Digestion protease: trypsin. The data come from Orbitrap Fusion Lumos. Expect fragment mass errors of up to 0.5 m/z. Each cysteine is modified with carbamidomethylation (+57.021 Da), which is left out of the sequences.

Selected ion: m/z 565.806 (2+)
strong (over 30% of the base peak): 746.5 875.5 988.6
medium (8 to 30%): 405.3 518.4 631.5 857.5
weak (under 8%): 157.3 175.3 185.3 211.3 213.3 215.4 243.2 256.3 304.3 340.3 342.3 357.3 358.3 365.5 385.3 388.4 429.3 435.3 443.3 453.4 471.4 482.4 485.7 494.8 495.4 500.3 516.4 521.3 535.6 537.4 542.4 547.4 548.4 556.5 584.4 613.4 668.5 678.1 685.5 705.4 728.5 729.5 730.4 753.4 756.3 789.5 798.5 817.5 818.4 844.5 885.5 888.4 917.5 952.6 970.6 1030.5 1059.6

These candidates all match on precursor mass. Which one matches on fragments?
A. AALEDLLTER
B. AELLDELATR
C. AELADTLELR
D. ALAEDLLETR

The answer is AALEDLLTER, option A. b and y ions matched in the spectrum: 14 for A, 4 for B, 7 for C and 12 for D.

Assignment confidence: secure
Fragment assignments: 175.3 y1 +R, 304.3 y2 +E, 405.3 y3 +T, 518.4 y4 +L, 631.5 y5 +L, 746.5 y6 +D, 875.5 y7 +E, 988.6 y8 +L, 1059.6 y9 +A, 256.3 b3 +AAL, 385.3 b4 +E, 157.3 y1-18, 728.5 y6-18, 729.5 y6-17, 857.5 y7-18, 970.6 y8-18, 482.4 b5-18, 730.4 y6-17 isotope